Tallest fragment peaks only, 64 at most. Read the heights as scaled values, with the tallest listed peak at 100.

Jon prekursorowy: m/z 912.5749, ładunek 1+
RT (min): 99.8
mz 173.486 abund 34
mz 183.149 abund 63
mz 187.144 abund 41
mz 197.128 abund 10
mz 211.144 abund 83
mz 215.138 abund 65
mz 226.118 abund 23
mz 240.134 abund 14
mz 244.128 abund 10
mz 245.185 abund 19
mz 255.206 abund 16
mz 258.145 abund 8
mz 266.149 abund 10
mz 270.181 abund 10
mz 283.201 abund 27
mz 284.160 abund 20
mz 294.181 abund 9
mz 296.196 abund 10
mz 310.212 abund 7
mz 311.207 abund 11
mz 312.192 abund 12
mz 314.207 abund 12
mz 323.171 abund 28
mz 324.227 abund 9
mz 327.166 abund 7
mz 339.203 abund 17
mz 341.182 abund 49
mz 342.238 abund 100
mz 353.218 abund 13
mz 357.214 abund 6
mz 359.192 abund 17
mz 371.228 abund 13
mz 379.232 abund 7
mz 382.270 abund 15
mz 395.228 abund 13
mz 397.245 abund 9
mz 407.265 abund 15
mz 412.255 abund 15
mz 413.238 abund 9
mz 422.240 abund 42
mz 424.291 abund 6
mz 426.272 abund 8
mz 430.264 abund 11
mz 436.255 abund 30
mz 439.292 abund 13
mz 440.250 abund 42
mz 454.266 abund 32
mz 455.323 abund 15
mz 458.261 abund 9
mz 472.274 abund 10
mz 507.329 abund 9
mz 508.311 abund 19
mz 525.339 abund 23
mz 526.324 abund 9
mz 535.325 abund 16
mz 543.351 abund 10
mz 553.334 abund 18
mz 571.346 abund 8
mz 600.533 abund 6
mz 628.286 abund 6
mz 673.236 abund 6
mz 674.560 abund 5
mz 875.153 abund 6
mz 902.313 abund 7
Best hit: TLVGSLPLL, 98%
Mods: none | Precursor error: -1.7 ppm | Intensity explained: 37% | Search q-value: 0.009 | Source protein: NADH-ubiquinone oxidoreductase chain 4 (MT-ND4, P03905) | Organism: Homo sapiens | Neutral mass: 911.568 Da | Order not shown by the fragments: T1-L2
Annotated peaks:
mz 173.486 abund 34 "n/a"
mz 183.149 abund 63 "n/a"
mz 187.144 abund 41 "a2"
mz 197.128 abund 10 "n/a"
mz 211.144 abund 83 "n/a"
mz 215.138 abund 65 "b2"
mz 226.118 abund 23 "internal VGS-H2O"
mz 240.134 abund 14 "internal GSL-H2O"
mz 244.128 abund 10 "internal VGS"
mz 245.185 abund 19 "y2"
mz 255.206 abund 16 "n/a"
mz 258.145 abund 8 "internal GSL"
mz 266.149 abund 10 "n/a"
mz 270.181 abund 10 "internal LVG"
mz 283.201 abund 27 "n/a"
mz 284.160 abund 20 "n/a"
mz 294.181 abund 9 "n/a"
mz 296.196 abund 10 "n/a"
mz 310.212 abund 7 "n/a"
mz 311.207 abund 11 "n/a"
mz 312.192 abund 12 "n/a"
mz 314.207 abund 12 "b3"
mz 323.171 abund 28 "n/a"
mz 324.227 abund 9 "y3-H2O"
mz 327.166 abund 7 "n/a"
mz 339.203 abund 17 "n/a"
mz 341.182 abund 49 "n/a"
mz 342.238 abund 100 "y3"
mz 353.218 abund 13 "b4-H2O"
mz 357.214 abund 6 "internal LVGS"
mz 359.192 abund 17 "n/a"
mz 371.228 abund 13 "b4"
mz 379.232 abund 7 "n/a"
mz 382.270 abund 15 "n/a"
mz 395.228 abund 13 "n/a"
mz 397.245 abund 9 "n/a"
mz 407.265 abund 15 "n/a"
mz 412.255 abund 15 "n/a"
mz 413.238 abund 9 "n/a"
mz 422.240 abund 42 "n/a"
mz 424.291 abund 6 "n/a"
mz 426.272 abund 8 "n/a"
mz 430.264 abund 11 "a5"
mz 436.255 abund 30 "n/a"
mz 439.292 abund 13 "n/a"
mz 440.250 abund 42 "b5-H2O"
mz 454.266 abund 32 "n/a"
mz 455.323 abund 15 "y4"
mz 458.261 abund 9 "b5"
mz 472.274 abund 10 "n/a"
mz 507.329 abund 9 "n/a"
mz 508.311 abund 19 "n/a"
mz 525.339 abund 23 "n/a"
mz 526.324 abund 9 "n/a"
mz 535.325 abund 16 "n/a"
mz 543.351 abund 10 "a6"
mz 553.334 abund 18 "b6-H2O"
mz 571.346 abund 8 "b6"
mz 600.533 abund 6 "n/a"
mz 628.286 abund 6 "n/a"
mz 673.236 abund 6 "n/a"
mz 674.560 abund 5 "n/a"
mz 875.153 abund 6 "n/a"
mz 902.313 abund 7 "n/a"

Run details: The sample analysed here came from Homo sapiens. Conditions of this sample: run type: fraction series; strain: SK-N-MC expressing HLA-A*02:01; material: cells; health: Ewing sarcoma; treatment: untreated; extract: HLA class I peptides (bb7.2 immunoprecipitation); fraction: 8. Data were acquired on peptides that had not been treated with a protease. Instrument | Orbitrap Fusion.